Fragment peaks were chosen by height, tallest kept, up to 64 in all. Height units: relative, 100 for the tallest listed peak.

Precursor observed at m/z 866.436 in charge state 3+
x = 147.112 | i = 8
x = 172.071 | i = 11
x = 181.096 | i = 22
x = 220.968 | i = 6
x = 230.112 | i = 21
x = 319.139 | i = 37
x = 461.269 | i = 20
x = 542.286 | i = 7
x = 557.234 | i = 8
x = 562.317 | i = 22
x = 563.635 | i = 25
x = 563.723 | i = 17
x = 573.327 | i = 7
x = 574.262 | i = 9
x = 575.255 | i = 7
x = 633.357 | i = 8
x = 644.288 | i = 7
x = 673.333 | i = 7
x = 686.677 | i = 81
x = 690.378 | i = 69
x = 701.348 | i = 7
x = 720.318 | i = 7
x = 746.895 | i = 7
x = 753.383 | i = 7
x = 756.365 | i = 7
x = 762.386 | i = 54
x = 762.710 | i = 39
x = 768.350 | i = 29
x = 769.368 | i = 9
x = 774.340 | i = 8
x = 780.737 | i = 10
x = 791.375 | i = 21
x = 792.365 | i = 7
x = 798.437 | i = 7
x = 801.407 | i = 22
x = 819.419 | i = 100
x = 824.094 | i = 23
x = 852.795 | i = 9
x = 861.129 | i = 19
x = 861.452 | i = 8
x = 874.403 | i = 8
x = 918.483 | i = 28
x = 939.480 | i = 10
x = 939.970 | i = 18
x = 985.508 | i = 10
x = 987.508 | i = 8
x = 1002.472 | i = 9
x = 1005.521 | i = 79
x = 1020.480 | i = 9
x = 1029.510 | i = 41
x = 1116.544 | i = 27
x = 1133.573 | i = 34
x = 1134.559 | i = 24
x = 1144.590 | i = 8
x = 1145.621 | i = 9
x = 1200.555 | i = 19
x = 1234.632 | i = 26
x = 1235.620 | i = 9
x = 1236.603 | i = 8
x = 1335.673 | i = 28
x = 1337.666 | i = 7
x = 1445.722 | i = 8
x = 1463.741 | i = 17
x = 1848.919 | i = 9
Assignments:
* 819.42 = y9
* 1005.52 = y11
* 690.38 = y8
* 319.14 = b3
* 1133.57 = b11
* 1335.67 = y14
* 918.48 = y10
* 1116.54 = b11-NH3
* 1234.63 = y13
* 562.32 = y6
* 801.41 = y9-H2O
* 230.11 = int(TQ)
* 791.38 = b8
* 461.27 = y5
* 172.07 = b2
* 1020.48 = b10
* 574.26 = b6-H2O
* 1002.47 = b10-H2O
* 874.40 = b9-H2O
* 147.11 = y1
* 774.34 = b8-NH3
* 633.36 = y7
* 1445.72 = b14-H2O
* 987.51 = y11-H2O
* 575.26 = b6-NH3
* 720.32 = b7
Match: NGFSSVQATQLQTTQSVEGATGSAVK via the M+1 peak 90%
Chemical formula: C108H178N32O42 | Intensity explained: 51% | Organism: Homo sapiens | Observed mass: 2596.286 Da (M+1 peak) | Order not shown by the fragments: N1-G2, S4-Q7, T9-Q10, T14-Q15, G22-V25

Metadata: The biological material was derived from Homo sapiens. Enzyme: trypsin. The fragmentation method was HCD.